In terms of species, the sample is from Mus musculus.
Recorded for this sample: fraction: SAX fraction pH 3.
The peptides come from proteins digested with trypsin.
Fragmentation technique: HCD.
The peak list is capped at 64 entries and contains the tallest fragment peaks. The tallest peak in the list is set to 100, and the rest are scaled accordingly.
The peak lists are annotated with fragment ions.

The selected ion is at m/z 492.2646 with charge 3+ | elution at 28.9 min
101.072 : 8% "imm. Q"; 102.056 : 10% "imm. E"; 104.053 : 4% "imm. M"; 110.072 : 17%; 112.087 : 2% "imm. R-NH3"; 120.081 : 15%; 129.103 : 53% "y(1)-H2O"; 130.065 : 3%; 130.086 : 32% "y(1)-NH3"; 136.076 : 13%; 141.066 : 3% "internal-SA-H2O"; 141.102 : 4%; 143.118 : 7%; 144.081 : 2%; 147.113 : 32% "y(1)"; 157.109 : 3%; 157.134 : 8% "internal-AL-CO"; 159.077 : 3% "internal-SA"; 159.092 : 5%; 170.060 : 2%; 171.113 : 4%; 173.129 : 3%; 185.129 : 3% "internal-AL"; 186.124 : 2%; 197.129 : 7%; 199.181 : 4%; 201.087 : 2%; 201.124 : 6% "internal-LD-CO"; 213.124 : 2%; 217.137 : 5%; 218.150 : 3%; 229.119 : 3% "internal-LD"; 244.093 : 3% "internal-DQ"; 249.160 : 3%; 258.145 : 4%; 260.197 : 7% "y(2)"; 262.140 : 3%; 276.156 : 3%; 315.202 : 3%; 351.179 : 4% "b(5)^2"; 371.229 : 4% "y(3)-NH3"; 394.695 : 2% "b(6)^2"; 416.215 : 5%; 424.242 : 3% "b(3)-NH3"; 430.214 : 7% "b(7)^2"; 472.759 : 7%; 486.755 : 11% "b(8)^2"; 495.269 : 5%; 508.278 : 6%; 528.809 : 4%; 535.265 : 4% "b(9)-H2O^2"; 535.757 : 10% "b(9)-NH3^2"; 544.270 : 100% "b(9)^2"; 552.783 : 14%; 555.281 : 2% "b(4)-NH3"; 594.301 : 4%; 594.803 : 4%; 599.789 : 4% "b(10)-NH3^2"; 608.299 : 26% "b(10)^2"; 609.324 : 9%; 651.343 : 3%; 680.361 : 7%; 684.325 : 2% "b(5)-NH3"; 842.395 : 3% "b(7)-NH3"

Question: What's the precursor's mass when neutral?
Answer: From (m/z − 1.00728) × 3 we get 1473.772 Da.

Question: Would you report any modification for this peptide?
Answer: No modifications to list.

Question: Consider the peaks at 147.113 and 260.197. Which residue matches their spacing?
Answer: Difference 113.084, in line with leucine or isoleucine (L/I) (residue mass 113.084).

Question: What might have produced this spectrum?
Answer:
1. RQRMESALDQLK, secure, 99%

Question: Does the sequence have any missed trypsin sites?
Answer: Cleavage did not occur after R1 and R3; the total is 2.